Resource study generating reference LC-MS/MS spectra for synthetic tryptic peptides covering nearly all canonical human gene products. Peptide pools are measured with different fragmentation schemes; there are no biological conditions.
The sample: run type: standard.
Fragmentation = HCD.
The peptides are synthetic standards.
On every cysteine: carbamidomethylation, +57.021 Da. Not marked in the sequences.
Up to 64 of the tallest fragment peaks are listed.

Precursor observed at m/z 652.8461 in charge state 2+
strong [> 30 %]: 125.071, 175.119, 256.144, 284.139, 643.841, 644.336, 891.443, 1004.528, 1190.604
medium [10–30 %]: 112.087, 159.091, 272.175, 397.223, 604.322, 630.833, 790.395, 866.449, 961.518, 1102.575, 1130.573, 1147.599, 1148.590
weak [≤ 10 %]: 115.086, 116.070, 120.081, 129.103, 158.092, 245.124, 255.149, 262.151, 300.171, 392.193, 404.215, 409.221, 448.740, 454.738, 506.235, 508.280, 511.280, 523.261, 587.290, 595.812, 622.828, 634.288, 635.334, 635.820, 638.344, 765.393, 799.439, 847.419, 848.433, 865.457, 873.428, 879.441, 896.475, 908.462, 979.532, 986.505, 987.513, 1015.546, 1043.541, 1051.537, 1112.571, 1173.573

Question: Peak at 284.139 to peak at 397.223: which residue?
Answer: Here the gap is 113.084, a match for leucine or isoleucine (L/I) with its residue mass of 113.084.

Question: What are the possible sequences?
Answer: PWITRQNFSR (very strong)

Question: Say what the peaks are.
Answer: {"112.09": "imm(R-NH3)", "120.08": "imm(F)", "158.09": "y1-NH3", "159.09": "imm(W)", "175.12": "y1", "245.12": "y2-NH3", "256.14": "a2", "262.15": "y2", "272.18": "internal WI-CO", "284.14": "b2", "300.17": "internal WI", "392.19": "y3-NH3", "397.22": "b3", "404.22": "y6++", "409.22": "y3", "448.74": "b7++", "454.74": "y7++", "506.24": "y4-NH3", "511.28": "y8++", "523.26": "y4", "595.81": "y9-NH3++", "604.32": "y9++", "634.29": "y5-NH3", "643.84": "p-H2O++", "644.34": "p-NH3++", "790.40": "y6-NH3", "879.44": "b7-NH3", "891.44": "y7-NH3", "896.48": "b7", "908.46": "y7", "1004.53": "y8-NH3", "1015.55": "a8", "1043.54": "b8", "1102.58": "a9", "1112.57": "b9-H2O", "1130.57": "b9", "1190.60": "y9-NH3"}

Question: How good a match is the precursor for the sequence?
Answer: The error is -0.7 ppm relative to the theoretical m/z of 652.8466.

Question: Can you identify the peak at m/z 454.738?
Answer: The ion observed at m/z 454.738 is y7++. It represents the last 7 residues (TRQNFSR), charge 2+.